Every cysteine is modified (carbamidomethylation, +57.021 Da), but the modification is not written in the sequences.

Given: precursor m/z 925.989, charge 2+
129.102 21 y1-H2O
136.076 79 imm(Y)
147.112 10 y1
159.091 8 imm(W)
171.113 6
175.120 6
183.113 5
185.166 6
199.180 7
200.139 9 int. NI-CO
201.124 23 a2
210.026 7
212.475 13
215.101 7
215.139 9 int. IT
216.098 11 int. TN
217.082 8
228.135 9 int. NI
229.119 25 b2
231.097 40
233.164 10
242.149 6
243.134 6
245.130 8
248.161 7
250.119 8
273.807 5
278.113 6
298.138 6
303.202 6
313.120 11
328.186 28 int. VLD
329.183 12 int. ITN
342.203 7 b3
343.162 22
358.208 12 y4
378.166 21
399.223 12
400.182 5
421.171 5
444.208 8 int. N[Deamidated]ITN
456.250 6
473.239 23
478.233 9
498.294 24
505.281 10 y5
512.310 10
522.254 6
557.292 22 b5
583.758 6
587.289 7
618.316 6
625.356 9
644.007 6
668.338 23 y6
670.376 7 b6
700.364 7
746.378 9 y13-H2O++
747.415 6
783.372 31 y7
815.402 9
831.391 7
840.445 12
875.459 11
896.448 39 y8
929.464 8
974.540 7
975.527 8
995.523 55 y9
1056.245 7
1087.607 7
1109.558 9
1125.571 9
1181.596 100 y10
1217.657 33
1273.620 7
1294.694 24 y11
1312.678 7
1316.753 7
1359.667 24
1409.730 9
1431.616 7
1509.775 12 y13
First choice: LN[Deamidated]ITNIWVLDYFGGPK
Confidence in the match: confident
Calculated monoisotopic mass: 1849.9614 Da | Source protein: Protein CREG1 (CREG1, O75629) | Position in protein: 192-207 | Protein's organism: Homo sapiens | Measured neutral mass: 1849.963 Da | Residues whose order the peaks leave open: L1-N2, T4-N5, G13-P15

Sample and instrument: Derived from Homo sapiens. Sample conditions: material: lung tissue; clinical group: lung adenocarcinoma tumor; method: nanoLC-MS/MS, Q Exactive Plus, data-dependent, label-free. Peptides were generated by digestion with trypsin. Fragmentation was done with HCD.